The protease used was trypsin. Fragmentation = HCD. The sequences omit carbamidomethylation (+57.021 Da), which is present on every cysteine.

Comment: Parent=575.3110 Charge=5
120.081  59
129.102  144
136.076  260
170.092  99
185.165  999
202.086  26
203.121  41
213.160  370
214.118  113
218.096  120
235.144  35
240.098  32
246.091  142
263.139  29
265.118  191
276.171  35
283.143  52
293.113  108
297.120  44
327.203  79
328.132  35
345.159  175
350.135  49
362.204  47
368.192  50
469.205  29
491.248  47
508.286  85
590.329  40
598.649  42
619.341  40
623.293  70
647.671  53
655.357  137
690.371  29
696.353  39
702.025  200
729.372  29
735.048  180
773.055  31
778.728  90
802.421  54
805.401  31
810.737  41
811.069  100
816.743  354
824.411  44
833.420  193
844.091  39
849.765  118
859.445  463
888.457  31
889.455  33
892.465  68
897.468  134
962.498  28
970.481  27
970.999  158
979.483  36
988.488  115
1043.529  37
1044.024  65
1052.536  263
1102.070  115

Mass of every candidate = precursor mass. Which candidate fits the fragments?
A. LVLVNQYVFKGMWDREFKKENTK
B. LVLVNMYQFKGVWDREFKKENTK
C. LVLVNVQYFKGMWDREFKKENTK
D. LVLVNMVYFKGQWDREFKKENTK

Option D.

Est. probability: 0.99
Ions assigned: 120.081 immonium F; 129.102 y1-H2O; 136.076 immonium Y; 185.165 a2; 213.160 b2; 214.118 VN internal; 218.096 NM-CO internal; 235.144 VY-CO internal; 246.091 NM internal; 263.139 VY internal; 276.171 FK internal; 327.203 LVN internal; 345.159 VNM internal; 362.204 y3; 491.248 y4; 590.329 y9²⁺; 598.649 y14³⁺; 619.341 y5; 647.671 y15³⁺; 702.025 y16³⁺; 735.048 y17³⁺; 778.728 y18³⁺; 816.743 y19³⁺; 824.411 y13-H2O²⁺; 833.420 y13²⁺; 849.765 y20³⁺; 888.457 y14-H2O²⁺; 897.468 y14²⁺; 962.498 y15-NH3²⁺; 970.999 y15²⁺; 1043.529 y16-H2O²⁺; 1044.024 y16-NH3²⁺; 1052.536 y16²⁺; 1102.070 y17²⁺